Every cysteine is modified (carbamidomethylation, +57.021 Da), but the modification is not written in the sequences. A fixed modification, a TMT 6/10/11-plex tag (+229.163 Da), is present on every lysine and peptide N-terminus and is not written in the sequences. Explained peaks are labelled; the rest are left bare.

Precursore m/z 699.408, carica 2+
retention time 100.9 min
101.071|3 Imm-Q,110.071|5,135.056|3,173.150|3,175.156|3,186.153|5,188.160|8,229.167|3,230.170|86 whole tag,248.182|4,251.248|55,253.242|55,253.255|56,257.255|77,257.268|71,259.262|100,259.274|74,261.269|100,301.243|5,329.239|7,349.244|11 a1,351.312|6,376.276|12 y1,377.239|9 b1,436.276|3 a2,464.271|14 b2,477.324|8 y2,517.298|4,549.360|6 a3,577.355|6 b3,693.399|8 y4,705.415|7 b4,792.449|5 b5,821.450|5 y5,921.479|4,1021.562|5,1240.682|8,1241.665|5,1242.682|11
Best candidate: FSLQSETK
Confidence: 90%
Elemental formula: C57[13C]8H106N12[15N]2O19 | Matched intensity: 21% | Bond coverage: 7 of 7 | From protein: DEX1 C-terminal domain-containing protein (MGAL_10B076664, A0A8B6CL33) | Residues: 475-482 | Neutral mass: 1396.801 Da | Residues whose order the peaks leave open: none

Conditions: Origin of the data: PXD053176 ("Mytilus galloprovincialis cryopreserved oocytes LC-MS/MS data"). The biological material was derived from Mytilus galloprovincialis. Experimental condition: material: oocytes; multiplexed conditions: seawater control, DMSO 1.5 M, ethylene glycol 1.5 M, each cryoprotectant with flash freezing or monitored slow freezing; fraction: 6. The protein sample was treated with trypsin for digestion. MS/MS acquired on LTQ Orbitrap Elite.